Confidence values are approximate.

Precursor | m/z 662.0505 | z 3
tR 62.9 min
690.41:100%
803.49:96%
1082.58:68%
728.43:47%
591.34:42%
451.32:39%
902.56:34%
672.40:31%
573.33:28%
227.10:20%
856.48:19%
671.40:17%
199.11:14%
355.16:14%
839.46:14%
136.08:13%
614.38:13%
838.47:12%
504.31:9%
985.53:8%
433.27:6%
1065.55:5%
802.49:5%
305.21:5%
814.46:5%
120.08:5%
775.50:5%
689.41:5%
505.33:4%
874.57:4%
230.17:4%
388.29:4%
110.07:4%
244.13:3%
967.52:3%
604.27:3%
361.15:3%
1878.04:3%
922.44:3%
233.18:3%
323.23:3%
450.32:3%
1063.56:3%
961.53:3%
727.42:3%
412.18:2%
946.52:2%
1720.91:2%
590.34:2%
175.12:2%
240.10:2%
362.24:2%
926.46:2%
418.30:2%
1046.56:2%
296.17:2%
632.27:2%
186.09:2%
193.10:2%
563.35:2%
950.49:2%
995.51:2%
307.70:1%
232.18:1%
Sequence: [+304.2071]-GAASVLVPEQGGYK[+304.2071], firm
PTMs: a TMTpro tag on the N-terminus and a TMTpro tag on K14; Molecular formula: C77[13C]14H148N18[15N]4O26; Precursor error: +0.5 ppm; Intensity explained: 87%; Backbone bonds with an ion: 13 of 13; Order not fixed by the main ion series: none
Ions assigned: imm(Y) = 136.08, QG internal = 186.09, PE-CO internal = 199.11, PE internal = 227.10, intact tag = 305.21, y2++ = 307.70, PEQ internal = 355.16, b1 = 362.24, PEQG internal = 412.18, b2 = 433.27, y1 = 451.32, b3 = 504.31, a4 = 563.35, b4-H2O = 573.33, b4 = 591.34, y2 = 614.38, PEQGGY internal = 632.27, y3 = 671.40, b5-H2O = 672.40, b5 = 690.41, y4 = 728.43, a6 = 775.50, b6 = 803.49, y5-NH3 = 839.46, y5 = 856.48, a7 = 874.57, b7 = 902.56, y6-H2O = 967.52, y6 = 985.53, y7-NH3 = 1065.55, y7 = 1082.58

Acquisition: The origin of the sample is Rattus norvegicus. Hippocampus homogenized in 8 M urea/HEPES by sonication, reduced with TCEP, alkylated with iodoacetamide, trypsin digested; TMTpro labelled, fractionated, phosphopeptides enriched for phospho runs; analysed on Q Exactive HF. The sample: material: hippocampus; time: aged (70 weeks old at start); tmt mix: ethanol gavage and water gavage rats; fraction: 6. Protein cleavage by trypsin. Measurements were performed with Q Exactive HF as the instrument.